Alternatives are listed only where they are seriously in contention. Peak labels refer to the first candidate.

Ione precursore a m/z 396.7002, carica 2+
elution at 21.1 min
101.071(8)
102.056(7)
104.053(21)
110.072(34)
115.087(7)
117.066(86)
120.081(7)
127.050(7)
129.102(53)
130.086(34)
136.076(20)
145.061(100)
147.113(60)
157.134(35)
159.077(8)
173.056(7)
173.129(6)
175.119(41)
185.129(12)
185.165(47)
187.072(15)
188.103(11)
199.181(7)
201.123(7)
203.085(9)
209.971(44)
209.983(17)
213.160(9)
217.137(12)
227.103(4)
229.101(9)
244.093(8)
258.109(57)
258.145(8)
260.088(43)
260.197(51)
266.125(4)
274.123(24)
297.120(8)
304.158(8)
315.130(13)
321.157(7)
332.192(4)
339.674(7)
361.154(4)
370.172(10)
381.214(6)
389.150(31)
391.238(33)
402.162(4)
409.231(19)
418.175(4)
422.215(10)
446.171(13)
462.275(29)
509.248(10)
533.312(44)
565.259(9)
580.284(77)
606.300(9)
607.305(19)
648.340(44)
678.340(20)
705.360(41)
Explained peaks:
147.113 → y1 +K
260.197 → y2 +I
391.238 → y3 +M
462.275 → y4 +A
533.312 → y5 +A
648.340 → y6 +D
705.360 → y7 +G
145.061 → b2 +SG
260.088 → b3 +D
402.162 → b5 +AA
129.102 → y1-H2O
130.086 → y1-NH3
127.050 → b2-H2O
117.066 → a2
159.077 → int(DA-CO)
173.056 → int(GD)
187.072 → int(DA)
203.085 → int(AM)
244.093 → int(GDA)
258.109 → int(DAA)
274.123 → int(AAM)
315.130 → int(GDAA)
389.150 → int(DAAM)
104.053 → immonium M
Assignment: SGDAAMIK - confident
Molecular formula: C32H57N9O12S
Cleavages seen: 7 of 7
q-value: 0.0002
Observed mass: 791.386 Da
Order not shown by the fragments: none

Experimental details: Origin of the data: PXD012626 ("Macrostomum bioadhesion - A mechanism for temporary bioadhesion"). In terms of species, the sample is from Macrostomum lignano. Conditions of this sample: strain: DV1; material: tail tissue; extract: deglycosylated. The peptides come from proteins digested with trypsin. MS2 spectra: HCD, acquired on Q Exactive.